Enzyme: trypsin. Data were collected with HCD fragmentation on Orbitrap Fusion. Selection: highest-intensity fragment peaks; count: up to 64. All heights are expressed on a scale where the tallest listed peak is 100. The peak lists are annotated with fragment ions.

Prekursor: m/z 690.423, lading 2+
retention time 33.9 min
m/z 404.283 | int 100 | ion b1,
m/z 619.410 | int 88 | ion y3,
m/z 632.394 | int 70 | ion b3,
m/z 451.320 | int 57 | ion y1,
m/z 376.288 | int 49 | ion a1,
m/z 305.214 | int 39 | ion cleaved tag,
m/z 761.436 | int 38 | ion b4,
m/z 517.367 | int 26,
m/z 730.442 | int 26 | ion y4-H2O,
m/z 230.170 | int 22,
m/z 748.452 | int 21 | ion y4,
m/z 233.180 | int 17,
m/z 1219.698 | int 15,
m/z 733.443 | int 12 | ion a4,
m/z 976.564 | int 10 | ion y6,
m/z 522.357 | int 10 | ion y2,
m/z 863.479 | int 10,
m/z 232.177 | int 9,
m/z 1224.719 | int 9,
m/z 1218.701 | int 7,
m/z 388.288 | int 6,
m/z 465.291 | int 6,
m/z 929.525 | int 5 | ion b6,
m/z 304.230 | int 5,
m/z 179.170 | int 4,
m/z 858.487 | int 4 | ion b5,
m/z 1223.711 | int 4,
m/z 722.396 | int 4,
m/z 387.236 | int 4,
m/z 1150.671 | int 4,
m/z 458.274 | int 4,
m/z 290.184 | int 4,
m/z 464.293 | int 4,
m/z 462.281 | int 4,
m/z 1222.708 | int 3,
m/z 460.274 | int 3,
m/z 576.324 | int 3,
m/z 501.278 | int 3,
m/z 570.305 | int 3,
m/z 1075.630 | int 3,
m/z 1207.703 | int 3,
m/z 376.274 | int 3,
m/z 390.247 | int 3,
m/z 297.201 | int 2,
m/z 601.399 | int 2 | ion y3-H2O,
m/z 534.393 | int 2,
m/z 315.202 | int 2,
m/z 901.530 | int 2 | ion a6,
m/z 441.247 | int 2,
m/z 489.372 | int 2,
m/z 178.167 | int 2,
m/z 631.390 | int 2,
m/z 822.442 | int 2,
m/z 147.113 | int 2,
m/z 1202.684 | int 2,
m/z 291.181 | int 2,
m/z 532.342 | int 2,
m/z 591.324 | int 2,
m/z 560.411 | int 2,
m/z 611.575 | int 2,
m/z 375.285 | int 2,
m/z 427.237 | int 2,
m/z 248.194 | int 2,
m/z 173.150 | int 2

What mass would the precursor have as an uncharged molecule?
Take the m/z, subtract 1.00728, multiply what remains by 2, and you get 1378.831 Da.

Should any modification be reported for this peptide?
Affirmative: a TMTpro tag on the N-terminus and a TMTpro tag on K7.

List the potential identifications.
1) (+304.21)-VEVEPAK(+304.21)	95%

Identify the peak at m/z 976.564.
Ion y6 is the peak at m/z 976.564: the last 6 residues (EVEPAK), charge 1+.

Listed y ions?
y1, y2, y3, y4 and y6.

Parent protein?
Titin (Ttn, A0A8I5ZUN3), residues 9022 to 9028.